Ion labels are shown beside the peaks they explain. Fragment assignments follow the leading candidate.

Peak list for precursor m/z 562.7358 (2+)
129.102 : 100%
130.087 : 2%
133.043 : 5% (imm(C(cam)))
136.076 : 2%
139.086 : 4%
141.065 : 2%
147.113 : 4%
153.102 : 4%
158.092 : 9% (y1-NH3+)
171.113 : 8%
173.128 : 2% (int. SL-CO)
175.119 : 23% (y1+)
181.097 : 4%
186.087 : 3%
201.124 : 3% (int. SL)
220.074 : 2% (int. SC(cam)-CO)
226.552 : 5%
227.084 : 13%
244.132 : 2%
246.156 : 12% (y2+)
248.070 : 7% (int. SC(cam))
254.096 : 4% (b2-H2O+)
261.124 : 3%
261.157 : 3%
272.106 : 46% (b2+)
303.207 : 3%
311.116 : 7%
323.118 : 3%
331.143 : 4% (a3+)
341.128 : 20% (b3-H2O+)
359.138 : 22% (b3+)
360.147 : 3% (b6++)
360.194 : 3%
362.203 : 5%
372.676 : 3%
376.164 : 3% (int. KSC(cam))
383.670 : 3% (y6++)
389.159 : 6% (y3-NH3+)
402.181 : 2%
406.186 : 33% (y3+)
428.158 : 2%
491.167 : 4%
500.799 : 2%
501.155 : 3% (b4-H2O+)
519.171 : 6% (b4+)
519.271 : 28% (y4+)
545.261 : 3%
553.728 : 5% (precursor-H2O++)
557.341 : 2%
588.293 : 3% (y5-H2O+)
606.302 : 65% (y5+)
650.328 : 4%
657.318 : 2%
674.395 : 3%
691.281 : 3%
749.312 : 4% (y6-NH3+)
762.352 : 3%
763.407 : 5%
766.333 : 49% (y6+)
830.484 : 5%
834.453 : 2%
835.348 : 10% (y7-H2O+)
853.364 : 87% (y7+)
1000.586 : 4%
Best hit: C(pyrocam)KSC(cam)SLC(cam)AR (75%)
Observed mass: 1123.457 Da

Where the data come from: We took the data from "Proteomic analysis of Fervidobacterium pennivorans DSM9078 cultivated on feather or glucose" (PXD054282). The biological source of the sample is Fervidobacterium pennivorans DSM 9078. The sample: strain: DSM 9078; genome: CP003260. Proteolytic enzyme: trypsin. The spectra were recorded on Orbitrap Exploris 480.